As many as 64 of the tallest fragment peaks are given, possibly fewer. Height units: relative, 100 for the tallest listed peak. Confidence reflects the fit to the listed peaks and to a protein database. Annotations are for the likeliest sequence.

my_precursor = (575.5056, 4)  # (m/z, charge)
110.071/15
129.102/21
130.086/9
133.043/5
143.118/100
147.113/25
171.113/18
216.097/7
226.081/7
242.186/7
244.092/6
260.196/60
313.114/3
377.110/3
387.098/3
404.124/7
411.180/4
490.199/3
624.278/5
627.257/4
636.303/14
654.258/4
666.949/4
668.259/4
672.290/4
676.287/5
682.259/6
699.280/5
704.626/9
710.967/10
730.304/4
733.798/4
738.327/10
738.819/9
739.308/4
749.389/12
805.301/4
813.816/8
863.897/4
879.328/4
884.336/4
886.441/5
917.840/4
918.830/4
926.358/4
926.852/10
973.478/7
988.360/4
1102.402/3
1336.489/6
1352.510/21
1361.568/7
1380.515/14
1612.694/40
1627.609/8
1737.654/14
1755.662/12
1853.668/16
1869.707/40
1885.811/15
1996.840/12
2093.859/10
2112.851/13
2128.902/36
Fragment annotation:
143.118  a2
260.196  y2
1612.694  y14
2128.902  y18
147.113  y1
129.102  y1-H2O
171.113  b2
110.071  imm(H)
1885.811  y16
636.303  y5
1996.840  y17-H2O
749.389  y6
738.327  y13²⁺
130.086  y1-NH3
404.124  int(NEC(+57.02))
242.186  y2-H2O
973.478  y8
216.097  int(NE-CO)
226.081  int(NE-H2O)
244.092  int(NE)
624.278  y11²⁺
133.043  imm(C(cam))
886.441  y7
411.180  int(C(+57.02)LH)
672.290  y17³⁺
490.199  int(IC(+57.02)TD)
377.110  int(C(+57.02)TD)
Assignment: GLNEC(+57.02)LHNNGGC(+57.02)SHIC(+57.02)TDLK
How sure: very high, 99%
Precursor mass error: -0.3 ppm
Explained intensity: 61%
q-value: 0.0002
Order not fixed by the main ion series: G1-L2, C5-L6, G10-C12, C16-D18

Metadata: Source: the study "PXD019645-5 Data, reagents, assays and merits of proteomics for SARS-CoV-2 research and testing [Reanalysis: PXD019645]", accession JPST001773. Proteins were cut into peptides with trypsin. The data come from Orbitrap Fusion Lumos.